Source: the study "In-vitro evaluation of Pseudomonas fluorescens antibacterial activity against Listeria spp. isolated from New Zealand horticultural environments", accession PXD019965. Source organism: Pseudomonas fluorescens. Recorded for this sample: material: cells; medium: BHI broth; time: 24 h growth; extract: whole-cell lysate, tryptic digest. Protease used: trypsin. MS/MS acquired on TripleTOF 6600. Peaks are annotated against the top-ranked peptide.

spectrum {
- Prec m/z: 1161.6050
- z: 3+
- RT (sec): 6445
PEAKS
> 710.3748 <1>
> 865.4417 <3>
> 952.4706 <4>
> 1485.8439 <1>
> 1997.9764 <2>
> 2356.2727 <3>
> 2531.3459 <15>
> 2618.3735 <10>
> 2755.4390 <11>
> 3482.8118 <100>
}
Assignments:
| m/z | ion |
|---|---|
| 1997.98 | y19 |
| 2531.35 | y24 |
| 2618.37 | y25 +S |
| 2755.44 | y26 +H |
| 865.44 | b8 |
| 952.47 | b9 +S |
| 1485.84 | b14 |
| 710.37 | b7-H2O |
| 3482.81 | precursor |
Candidate: DLLEASVHSPIPLLPGISNASGIMEGYGLGYRR
P(correct): 60%
Measured neutral mass: 3481.793 Da